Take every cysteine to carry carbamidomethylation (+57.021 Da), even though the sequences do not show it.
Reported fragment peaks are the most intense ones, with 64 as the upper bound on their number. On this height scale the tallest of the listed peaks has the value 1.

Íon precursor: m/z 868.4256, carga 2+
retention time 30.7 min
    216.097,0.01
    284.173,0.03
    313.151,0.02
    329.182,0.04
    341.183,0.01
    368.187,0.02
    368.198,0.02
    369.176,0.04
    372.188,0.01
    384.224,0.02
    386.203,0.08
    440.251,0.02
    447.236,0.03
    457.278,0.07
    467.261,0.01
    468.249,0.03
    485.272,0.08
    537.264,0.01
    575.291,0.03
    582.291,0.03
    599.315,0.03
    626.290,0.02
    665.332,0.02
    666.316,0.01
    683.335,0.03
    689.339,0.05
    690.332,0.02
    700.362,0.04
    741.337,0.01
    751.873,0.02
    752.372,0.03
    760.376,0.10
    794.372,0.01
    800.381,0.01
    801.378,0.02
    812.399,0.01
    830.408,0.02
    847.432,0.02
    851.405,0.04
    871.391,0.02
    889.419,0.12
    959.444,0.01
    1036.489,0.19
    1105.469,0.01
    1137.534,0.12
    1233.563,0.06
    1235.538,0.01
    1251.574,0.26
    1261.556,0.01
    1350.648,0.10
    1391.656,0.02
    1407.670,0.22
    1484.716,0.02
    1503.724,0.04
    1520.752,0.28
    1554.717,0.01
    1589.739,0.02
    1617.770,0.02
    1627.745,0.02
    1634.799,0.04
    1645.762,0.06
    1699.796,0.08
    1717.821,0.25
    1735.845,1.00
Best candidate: TNLGVNTFEANQYHK - 99%
Mods: none; Molecular formula: C76H114N22O25; Calculated monoisotopic mass: 1734.8325 Da; Error: +2.4 ppm; Matched intensity: 82%; Backbone bonds with an ion: 14 of 14; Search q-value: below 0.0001; Source protein: T9SS C-terminal target domain-containing protein (D1632_00665, A0A3M7LE75); Position in protein: 424-438; Residues the ladder does not order: none
Fragment ions:
- parent, 1735.85
- y13, 1520.75
- y10, 1251.57
- y12, 1407.67
- y8, 1036.49
- y9, 1137.53
- y7, 889.42
- y11, 1350.65
- y6, 760.38
- b5, 485.27
- b4, 386.20
- a5, 457.28
- y10-H2O, 1233.56
- y5, 689.34
- b3, 329.18
- y13-NH3, 1503.72
- b7, 700.36
- y14, 1634.80
- b4-NH3, 369.18
- b6, 599.32
- y4, 575.29
- b7-NH3, 683.34
- y13-NH3++, 752.37
- y3, 447.24
- y2, 284.17
- b5-NH3, 468.25
- b6-NH3, 582.29
- b8-NH3, 830.41
- y10++, 626.29
- internal NLGV, 384.22
- b8, 847.43
- y13-H2O++, 751.87
- y14-NH3, 1617.77
- b14, 1589.74
- b4-H2O, 368.20
- internal GVNT, 372.19
- b2, 216.10
- b9-NH3, 959.44
- b5-H2O, 467.26

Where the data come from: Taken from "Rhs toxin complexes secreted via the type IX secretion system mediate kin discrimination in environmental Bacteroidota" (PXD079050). The sample was prepared from Chryseobacterium nematophagum. Sample details: material: culture supernatant (secreted proteins); genotype: wild type; time: overnight culture; extract: TCA precipitation. The peptides result from digestion with trypsin. Note that the instrument was timsTOF HT.